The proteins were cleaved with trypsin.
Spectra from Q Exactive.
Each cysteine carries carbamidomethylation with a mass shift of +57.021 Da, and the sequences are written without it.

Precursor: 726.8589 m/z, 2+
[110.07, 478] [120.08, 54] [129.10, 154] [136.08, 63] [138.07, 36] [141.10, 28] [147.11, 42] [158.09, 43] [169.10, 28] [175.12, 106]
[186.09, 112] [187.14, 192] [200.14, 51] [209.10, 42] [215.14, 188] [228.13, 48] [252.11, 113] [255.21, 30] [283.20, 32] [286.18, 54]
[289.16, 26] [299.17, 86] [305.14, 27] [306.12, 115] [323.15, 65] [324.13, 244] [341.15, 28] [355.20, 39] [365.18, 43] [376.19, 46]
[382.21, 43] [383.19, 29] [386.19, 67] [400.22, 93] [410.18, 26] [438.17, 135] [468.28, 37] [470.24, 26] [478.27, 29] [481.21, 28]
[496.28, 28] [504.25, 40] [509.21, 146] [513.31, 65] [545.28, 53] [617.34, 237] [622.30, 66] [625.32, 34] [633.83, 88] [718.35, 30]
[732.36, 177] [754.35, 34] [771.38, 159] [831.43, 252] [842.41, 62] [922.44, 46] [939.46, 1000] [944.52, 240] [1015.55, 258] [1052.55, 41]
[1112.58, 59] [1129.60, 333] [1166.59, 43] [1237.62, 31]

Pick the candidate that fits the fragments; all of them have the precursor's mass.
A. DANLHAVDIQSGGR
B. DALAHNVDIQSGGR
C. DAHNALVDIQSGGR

Result: C, DAHNALVDIQSGGR.

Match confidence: 0.90
Fragment assignments:
ion	m/z
y1	175.12
y3	289.16
y4	376.19
y5	504.25
y6	617.34
y7	732.36
y8	831.43
y9	944.52
y10	1015.55
y11	1129.60
y12(2+)	633.83
b3	324.13
b4	438.17
b5	509.21
b6	622.30
y1-NH3	158.09
y11-NH3	1112.58
y12-NH3(2+)	625.32
b3-H2O	306.12
a4	410.18
a5	481.21
prec-NH3(2+)	718.35
NA internal	186.09
AH internal	209.10
HN internal	252.11
NAL internal	299.17
AHN internal	323.15
imm(H)	110.07